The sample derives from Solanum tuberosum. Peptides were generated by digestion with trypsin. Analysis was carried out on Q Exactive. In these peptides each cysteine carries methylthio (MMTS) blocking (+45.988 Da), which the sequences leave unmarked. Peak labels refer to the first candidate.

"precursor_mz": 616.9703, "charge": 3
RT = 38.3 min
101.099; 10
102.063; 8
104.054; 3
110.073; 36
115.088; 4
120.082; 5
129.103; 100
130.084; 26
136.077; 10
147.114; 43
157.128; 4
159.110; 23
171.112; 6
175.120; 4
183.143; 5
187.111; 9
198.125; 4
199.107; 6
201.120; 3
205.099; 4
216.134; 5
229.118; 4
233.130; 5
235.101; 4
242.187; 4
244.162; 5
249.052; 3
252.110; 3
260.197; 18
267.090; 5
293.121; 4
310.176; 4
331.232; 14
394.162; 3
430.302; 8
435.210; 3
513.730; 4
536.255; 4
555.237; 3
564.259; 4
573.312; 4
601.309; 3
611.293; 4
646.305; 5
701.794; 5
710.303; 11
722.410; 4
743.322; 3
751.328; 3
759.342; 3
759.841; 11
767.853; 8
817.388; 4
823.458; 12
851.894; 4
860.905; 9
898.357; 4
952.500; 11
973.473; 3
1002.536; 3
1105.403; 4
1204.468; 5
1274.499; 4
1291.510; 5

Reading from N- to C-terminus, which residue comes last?
Lysine (K).

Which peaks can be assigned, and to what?
mz,ion
147.114,y1
260.197,y2
331.232,y3
430.302,y4
722.410,y6
823.458,y7
952.500,y8
767.853,y13++
817.388,y14++
860.905,y15++
216.134,b2
646.305,b6
513.730,b9++
564.259,b10++
710.303,b12++
759.841,b13++
851.894,b15++
129.103,y1-H2O
130.084,y1-NH3
242.187,y2-H2O
759.342,y13-NH3++
198.125,b2-H2O
199.107,b2-NH3
743.322,b7-NH3
555.237,b10-H2O++
701.794,b12-NH3++
751.328,b13-NH3++
611.293,parent-NH3+++
171.112,internal VA
229.118,internal EV
252.110,internal NH
394.162,internal ETY
110.073,H immonium
136.077,Y immonium

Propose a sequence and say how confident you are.
KSVSEDNHETYEVALK
Match probability: 99%

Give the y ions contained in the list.
y1, y2, y3, y4, y6, y7, y8, y13, y14 and y15.

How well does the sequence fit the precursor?
Error in ppm: -0.6 (calculated m/z 616.9707).

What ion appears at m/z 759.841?
Ion: b13++. m/z: 759.841. Corresponds to the first 13 residues (KSVSEDNHETYEV), charge 2+.

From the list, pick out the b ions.
b2, b6, b9, b10, b12, b13 and b15.